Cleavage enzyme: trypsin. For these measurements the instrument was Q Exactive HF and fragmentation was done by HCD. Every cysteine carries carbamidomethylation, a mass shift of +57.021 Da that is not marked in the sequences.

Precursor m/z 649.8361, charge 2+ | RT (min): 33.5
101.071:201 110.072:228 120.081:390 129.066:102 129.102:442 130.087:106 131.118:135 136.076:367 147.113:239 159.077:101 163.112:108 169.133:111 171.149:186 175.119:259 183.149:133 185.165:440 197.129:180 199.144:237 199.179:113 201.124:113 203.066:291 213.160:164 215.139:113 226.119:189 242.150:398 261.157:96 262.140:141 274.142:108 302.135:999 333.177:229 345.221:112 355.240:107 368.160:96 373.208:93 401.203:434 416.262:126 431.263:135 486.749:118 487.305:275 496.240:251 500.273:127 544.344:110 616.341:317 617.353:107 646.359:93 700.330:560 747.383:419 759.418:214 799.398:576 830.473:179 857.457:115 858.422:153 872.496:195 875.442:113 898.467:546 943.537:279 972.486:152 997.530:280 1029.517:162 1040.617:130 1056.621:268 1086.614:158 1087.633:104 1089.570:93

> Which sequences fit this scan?
SDVVVVGFYADK (0.99)

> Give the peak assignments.
  147.113 y1
  262.140 y2
  333.177 y3
  496.240 y4
  700.330 y6
  799.398 y7
  898.467 y8
  997.530 y9
  203.066 b2
  302.135 b3
  401.203 b4
  500.273 b5
  129.102 y1-H2O
  130.087 y1-NH3
  274.142 a3
  373.208 a4
  368.160 GFY internal
  120.081 immonium F
  136.076 immonium Y

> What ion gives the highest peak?
mz=302.135; ion=b3; description=the first 3 residues (SDV), charge 1+

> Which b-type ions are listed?
b2, b3, b4 and b5.

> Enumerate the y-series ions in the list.
y1, y2, y3, y4, y6, y7, y8 and y9.